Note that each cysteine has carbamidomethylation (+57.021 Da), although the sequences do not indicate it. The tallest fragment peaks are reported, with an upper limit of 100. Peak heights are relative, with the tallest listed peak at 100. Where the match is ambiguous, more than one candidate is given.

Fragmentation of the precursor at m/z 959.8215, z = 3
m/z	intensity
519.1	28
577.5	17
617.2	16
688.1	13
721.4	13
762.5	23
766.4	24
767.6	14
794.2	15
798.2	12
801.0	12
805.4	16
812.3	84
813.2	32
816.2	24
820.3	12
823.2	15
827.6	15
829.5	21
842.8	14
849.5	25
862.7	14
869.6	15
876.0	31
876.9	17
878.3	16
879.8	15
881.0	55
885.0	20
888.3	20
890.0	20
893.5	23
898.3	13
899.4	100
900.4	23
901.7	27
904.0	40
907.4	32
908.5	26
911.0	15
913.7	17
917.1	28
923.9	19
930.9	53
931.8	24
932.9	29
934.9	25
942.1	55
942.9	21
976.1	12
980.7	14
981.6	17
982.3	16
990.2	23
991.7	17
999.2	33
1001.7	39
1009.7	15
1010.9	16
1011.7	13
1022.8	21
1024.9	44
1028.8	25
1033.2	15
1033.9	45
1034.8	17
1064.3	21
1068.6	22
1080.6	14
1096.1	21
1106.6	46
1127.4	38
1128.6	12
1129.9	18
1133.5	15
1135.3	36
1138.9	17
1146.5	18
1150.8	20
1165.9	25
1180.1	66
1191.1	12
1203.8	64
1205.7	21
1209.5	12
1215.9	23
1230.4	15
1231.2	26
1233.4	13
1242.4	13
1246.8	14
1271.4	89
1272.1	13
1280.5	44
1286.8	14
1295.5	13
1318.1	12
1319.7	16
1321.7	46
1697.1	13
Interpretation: EPLFETVTSLDSFGNLEVSPPVTVN(deam)GK
Certainty: 0.75
Alternative assignments: something else - 0.25
Measured neutral mass: 2876.443 Da
Ion assignments: [(519.1, "y5"), (762.5, "b14^2+"), (798.2, "b7-H2O"), (812.3, "y8"), (813.2, "y8 13C"), (816.2, "b7"), (876.0, "b16^2+"), (881.0, "y17^2+"), (899.4, "y9"), (900.4, "y9 13C"), (1033.9, "b19^2+"), (1127.4, "y11"), (1180.1, "b22^2+"), (1230.4, "b23^2+"), (1280.5, "b24^2+"), (1319.7, "b12")]

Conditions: The digesting enzyme was trypsin. Fragmentation type: CID. The fragment scans are low resolution (about ±0.5 m/z).